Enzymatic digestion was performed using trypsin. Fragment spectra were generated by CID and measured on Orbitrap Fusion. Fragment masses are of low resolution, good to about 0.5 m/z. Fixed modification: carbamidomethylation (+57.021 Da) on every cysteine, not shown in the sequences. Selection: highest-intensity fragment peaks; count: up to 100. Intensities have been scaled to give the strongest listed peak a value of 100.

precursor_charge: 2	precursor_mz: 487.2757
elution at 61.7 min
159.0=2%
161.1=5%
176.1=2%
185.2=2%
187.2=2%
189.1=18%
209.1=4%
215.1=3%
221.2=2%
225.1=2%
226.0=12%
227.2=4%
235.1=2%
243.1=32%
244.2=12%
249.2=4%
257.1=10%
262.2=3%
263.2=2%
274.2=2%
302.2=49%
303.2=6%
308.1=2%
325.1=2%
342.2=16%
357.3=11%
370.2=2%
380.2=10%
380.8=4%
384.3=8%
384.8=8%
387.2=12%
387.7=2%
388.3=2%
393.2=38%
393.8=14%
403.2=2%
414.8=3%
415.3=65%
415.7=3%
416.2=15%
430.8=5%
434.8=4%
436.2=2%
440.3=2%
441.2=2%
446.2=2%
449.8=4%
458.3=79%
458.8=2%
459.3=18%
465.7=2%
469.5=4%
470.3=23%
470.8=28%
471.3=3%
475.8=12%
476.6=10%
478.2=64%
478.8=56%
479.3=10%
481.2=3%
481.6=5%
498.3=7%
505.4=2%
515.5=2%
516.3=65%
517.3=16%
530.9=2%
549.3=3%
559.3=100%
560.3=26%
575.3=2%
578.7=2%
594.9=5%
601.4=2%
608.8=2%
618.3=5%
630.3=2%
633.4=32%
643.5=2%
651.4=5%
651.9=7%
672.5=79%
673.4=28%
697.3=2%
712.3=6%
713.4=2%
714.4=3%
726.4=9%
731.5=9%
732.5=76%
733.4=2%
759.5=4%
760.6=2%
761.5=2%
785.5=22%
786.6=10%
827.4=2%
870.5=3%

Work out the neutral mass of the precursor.
The neutral mass is 972.537 Da, from (m/z − 1.00728) × 2.

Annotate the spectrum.
161.1,a2
189.1,b2
262.2,y2
302.2,b3
393.2,y7^2
415.3,b4
440.3,y4-H2O
458.3,y4
478.2,p-H2O^2
498.3,b5-H2O
516.3,b5
517.3,b5 13C
559.3,y5
560.3,y5 13C
672.5,y6
673.4,y6 13C
712.3,b7
713.4,b7 13C
785.5,y7
786.6,y7 13C

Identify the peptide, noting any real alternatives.
1. GMILTPVSR, confident

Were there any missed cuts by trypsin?
No, none.